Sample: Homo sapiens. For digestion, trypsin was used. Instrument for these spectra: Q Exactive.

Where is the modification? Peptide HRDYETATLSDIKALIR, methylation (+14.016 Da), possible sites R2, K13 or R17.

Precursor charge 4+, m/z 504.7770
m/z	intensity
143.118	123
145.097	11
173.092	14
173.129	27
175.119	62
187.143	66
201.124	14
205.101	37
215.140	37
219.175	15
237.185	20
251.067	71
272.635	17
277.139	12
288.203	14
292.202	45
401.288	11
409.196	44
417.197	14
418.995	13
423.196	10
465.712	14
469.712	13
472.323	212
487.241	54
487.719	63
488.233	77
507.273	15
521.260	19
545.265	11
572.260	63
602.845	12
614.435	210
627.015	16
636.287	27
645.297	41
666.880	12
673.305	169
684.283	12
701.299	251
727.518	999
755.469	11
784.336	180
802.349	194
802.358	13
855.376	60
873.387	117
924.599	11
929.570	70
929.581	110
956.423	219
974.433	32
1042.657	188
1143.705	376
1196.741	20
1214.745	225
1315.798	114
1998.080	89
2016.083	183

Modified at K13: HRDYETATLSDIK(+14.02)ALIR. K13 accounts for y(1) at 175.119, y(2) at 288.203 and y(4) at 472.323, which R17 cannot do. A fit to b(5) at 701.299, y(6) at 727.518 and y(10) at 1143.705 is obtained with K13 and not with R2.

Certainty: good
Fragment ions: 727.518: y(6), 1143.705: y(10), 701.299: b(5), 1214.745: y(11), 956.423: b(8)-H2O, 472.323: y(4), 614.435: y(5), 802.349: b(6), 1042.657: y(9), 2016.083: precursor, 784.336: b(6)-H2O, 673.305: a(5), 873.387: b(7), 1315.798: y(12), 929.581: y(8), 187.143: TL-CO internal, 572.260: b(4), 487.719: b(8)(2+), 175.119: y(1), 855.376: b(7)-H2O, 409.196: b(3), 645.297: b(11)(2+), 215.140: TL internal, 205.101: b(3)(2+), 974.433: b(8), 636.287: b(11)-H2O(2+), 173.129: LS-CO internal, 1196.741: y(11)-H2O, 627.015: y(16)(3+), 173.092: TA internal, 417.197: TLSD internal, 288.203: y(2), 201.124: LS internal, 684.283: b(5)-NH3, 277.139: b(2)-NH3, 401.288: y(3), 145.097: TA-CO internal